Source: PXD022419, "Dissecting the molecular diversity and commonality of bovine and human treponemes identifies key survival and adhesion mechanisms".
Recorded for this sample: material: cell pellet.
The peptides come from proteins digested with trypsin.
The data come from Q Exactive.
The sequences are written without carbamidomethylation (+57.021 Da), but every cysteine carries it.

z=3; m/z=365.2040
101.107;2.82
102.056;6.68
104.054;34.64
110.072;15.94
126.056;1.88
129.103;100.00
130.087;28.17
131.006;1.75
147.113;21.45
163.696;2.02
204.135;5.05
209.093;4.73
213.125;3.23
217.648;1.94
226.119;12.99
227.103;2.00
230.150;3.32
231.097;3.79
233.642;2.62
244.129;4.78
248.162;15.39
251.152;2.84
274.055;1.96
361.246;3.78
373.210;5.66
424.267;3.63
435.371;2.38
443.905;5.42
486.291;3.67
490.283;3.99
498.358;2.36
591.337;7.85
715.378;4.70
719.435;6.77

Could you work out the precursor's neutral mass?
Neutral mass: 1092.590 Da; formula: (m/z − 1.00728) × 3.

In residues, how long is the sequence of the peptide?
9 amino acid residues.

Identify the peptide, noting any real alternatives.
MDKKTELTK - very high, 99%

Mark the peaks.
Imm-K = 101.107 | Imm-E = 102.056 | Imm-M = 104.054 | y(1)-H2O = 129.103 | y(1)-NH3 = 130.087 | y(1) = 147.113 | y(2)-H2O = 230.150 | y(2) = 248.162 | y(3) = 361.246 | y(7)++ = 424.267 | y(4) = 490.283 | y(5) = 591.337 | y(6) = 719.435